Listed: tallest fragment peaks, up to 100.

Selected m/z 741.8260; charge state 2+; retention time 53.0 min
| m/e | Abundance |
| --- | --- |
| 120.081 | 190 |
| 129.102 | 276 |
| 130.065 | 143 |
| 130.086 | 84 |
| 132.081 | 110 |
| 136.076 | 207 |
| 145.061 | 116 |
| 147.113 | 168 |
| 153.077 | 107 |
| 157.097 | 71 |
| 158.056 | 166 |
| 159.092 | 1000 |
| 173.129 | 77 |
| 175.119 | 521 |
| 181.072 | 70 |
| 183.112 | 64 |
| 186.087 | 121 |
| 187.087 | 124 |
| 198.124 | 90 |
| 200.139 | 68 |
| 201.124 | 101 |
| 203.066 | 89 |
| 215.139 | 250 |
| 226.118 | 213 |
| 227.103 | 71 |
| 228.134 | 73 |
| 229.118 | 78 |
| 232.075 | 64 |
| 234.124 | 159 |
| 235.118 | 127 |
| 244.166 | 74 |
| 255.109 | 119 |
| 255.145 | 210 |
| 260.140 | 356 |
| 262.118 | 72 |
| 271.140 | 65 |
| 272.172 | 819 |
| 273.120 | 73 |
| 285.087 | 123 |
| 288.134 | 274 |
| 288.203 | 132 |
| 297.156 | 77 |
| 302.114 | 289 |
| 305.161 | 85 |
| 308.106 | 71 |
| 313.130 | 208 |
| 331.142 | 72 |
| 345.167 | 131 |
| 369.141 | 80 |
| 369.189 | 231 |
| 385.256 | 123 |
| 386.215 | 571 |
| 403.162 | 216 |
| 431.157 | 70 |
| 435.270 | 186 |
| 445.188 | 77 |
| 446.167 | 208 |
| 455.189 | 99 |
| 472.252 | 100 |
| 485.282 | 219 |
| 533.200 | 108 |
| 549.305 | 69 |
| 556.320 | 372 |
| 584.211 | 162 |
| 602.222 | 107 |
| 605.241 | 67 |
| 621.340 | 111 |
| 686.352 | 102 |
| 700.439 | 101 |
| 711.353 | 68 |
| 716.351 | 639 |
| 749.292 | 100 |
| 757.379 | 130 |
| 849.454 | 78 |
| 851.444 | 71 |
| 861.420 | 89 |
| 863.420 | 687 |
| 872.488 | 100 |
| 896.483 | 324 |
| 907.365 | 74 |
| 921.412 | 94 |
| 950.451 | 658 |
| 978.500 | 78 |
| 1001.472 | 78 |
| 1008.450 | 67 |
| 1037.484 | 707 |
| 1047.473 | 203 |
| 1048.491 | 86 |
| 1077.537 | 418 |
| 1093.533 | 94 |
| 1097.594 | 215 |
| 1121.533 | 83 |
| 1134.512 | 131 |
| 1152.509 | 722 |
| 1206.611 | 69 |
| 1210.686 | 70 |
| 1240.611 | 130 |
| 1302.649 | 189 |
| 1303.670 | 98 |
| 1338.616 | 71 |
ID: (+43.01)-TWDSSFC(+57.02)AVNPR
Conf.: 99%
Modifications: carbamylation on the N-terminus and carbamidomethylation on C7
Theoretical neutral mass: 1481.6358 Da
Explained intensity: 50%
Protein match: Coronin-1C (CORO1C, Q9ULV4)
Species: Homo sapiens
Order not shown by the fragments: none
Annotation: 120.081 = Imm-F | 145.061 = b1 | 159.092 = Imm-W | 175.119 = y1 | 203.066 = internal DS | 232.075 = internal C(+57.02)A | 255.145 = y2-NH3 | 272.172 = y2 | 302.114 = internal WD | 308.106 = internal FC(+57.02) | 313.130 = b2-H2O | 331.142 = b2 | 369.189 = y3-NH3 | 386.215 = y3 | 445.188 = internal C(+57.02)AVN | 446.167 = b3 | 485.282 = y4 | 533.200 = b4 | 556.320 = y5 | 602.222 = b5-H2O | 716.351 = y6 | 749.292 = b6-H2O | 863.420 = y7 | 950.451 = y8 | 1037.484 = y9 | 1152.509 = y10

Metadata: Source organism: Homo sapiens. The sample: clinical group: histologically normal; time: adult; material: monocytes; extract: basic reversed-phase peptide fractionation; method: basic reversed-phase fractionation, LTQ Orbitrap Elite; fraction: 09. Fragmentation technique: HCD.